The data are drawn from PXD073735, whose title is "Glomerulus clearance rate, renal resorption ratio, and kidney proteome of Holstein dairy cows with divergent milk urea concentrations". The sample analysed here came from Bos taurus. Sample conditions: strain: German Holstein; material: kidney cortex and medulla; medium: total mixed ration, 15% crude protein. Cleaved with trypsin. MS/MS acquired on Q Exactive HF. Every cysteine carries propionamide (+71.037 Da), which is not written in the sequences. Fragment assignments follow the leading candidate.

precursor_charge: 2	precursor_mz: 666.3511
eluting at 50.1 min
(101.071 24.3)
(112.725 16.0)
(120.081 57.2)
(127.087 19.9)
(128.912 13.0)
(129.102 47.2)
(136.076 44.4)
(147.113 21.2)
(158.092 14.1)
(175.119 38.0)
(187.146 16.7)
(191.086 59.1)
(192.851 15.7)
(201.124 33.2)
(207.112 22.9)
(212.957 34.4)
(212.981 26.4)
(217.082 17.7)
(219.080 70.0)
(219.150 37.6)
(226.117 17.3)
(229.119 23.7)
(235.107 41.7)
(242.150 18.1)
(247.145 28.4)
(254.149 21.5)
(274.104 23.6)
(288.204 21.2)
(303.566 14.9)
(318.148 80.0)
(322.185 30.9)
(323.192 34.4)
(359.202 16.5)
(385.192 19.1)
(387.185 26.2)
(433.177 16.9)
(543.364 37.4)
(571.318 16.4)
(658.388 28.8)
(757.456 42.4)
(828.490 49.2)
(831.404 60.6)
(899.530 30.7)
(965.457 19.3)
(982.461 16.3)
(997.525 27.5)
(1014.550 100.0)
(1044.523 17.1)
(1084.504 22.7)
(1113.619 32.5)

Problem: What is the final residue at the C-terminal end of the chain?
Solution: It is arginine (R).

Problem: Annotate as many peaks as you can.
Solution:
175.119 → y1
288.204 → y2
543.364 → y5
658.388 → y6
757.456 → y7
828.490 → y8
899.530 → y9
1014.550 → y10
1113.619 → y11
219.080 → b2
318.148 → b3
433.177 → b4
1044.523 → b11
158.092 → y1-NH3
997.525 → y10-NH3
254.149 → b3-CH4SO
191.086 → a2
242.150 → int. AAV

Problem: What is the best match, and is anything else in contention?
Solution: M(ox)AVDAAVDGVVIR
How sure: secure
Other contenders: none in contention

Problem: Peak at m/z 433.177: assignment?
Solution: The ion b4 accounts for m/z 433.177: the first 4 residues (MAVD), charge 1+.